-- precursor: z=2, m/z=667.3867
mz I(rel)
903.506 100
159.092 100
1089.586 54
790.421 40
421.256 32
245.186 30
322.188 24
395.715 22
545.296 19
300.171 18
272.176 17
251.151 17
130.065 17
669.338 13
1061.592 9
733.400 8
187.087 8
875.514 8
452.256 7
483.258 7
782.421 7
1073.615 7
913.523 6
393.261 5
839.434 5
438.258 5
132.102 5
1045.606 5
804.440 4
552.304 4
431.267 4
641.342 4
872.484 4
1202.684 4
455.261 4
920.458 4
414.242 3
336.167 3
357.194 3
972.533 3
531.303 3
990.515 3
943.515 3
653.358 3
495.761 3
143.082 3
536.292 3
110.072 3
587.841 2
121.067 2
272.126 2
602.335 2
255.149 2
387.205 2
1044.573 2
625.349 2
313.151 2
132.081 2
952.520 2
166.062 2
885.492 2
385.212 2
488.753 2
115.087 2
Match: LHAVPSQGLWLL
ID confidence: confident
PTMs: none; Chemical formula: C64H100N16O15; Error: +2.6 ppm; Cleavages seen: 8 of 11; Organism: Mus musculus; Observed mass: 1332.759 Da; Order not fixed by the main ion series: L1-H2, P5-Q7
Assignments:
ion	m/z
y1	132.102
y2	245.186
y3	431.267
y8	913.523
b2	251.151
b3	322.188
b4	421.256
b7	733.400
b8	790.421
b8++	395.715
b9	903.506
b9++	452.256
b10	1089.586
b10++	545.296
y11-NH3++	602.335
b8-NH3++	387.205
b9-H2O	885.492
b10-H2O++	536.292
a4	393.261
a9	875.514
a10	1061.592
LW-CO internal	272.176
LW internal	300.171
PSQ internal	313.151
GLW internal	357.194
PSQGL internal	483.258
PSQGLW internal	669.338
immonium H	110.072
immonium W	159.092

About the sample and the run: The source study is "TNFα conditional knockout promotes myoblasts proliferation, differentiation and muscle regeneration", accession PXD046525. In terms of species, the sample is from Mus musculus. Sample conditions: material: primary myoblasts; genotype: floxed control (Tnf flox); time: 2 days differentiation; extract: nuclear protein fraction. The digesting enzyme was trypsin. Recorded with HCD fragmentation (instrument: Orbitrap Exploris 480).